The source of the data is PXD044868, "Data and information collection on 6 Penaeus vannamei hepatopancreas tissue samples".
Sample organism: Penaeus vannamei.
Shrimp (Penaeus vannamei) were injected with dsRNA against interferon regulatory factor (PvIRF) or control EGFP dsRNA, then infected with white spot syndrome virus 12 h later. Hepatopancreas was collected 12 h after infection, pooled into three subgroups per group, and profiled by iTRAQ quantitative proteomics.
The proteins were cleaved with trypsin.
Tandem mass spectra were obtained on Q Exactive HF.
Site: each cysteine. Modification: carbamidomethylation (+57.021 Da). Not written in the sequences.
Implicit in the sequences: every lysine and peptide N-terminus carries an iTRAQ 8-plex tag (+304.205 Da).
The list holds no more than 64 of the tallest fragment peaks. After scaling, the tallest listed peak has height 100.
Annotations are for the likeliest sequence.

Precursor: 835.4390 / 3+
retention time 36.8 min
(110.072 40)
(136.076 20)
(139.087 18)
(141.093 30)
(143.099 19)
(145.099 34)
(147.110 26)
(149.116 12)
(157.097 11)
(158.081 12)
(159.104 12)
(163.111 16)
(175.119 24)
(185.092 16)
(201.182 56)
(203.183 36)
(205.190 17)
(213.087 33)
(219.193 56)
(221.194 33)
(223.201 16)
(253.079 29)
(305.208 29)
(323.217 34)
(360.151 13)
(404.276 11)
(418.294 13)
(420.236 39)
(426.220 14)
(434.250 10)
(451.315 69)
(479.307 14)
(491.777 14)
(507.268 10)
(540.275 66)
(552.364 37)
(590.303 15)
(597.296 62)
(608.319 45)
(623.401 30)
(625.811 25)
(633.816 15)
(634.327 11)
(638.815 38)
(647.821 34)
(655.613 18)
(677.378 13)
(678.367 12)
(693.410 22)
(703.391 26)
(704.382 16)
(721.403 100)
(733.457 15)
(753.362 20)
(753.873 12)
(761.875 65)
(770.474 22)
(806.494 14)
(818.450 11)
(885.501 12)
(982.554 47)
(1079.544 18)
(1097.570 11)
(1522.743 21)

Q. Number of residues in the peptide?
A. It contains 16 residues.

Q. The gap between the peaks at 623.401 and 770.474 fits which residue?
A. The interval measures 147.073 and matches phenylalanine (F), residue mass 147.068.

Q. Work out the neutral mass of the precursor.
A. Multiplying (m/z − 1.00728) by 3 gives a neutral mass of 2503.295 Da.

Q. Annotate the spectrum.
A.
451.32 → y1 +K
552.36 → y2 +T
623.40 → y3 +A
770.47 → y4 +F
885.50 → y5 +D
982.55 → y6 +P
491.78 → y6++
1097.57 → y7 +D
426.22 → b4++
1079.54 → b6 +ID
540.28 → b6++
597.30 → b7++ +N
647.82 → b8++ +T
1522.74 → b10 +LD
761.88 → b10++
434.25 → y5-H2O++
638.82 → b8-H2O++
753.36 → b10-NH3++

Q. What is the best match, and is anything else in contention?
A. RTECIDNTLDPDFATK
Match confidence: 0.99
Other candidates: none

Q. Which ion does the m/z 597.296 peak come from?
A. The signal at m/z 597.296 corresponds to b7++, namely the first 7 residues (RTECIDN), charge 2+.

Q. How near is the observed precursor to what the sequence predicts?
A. Error +4.5 ppm vs. calculated m/z 835.4352.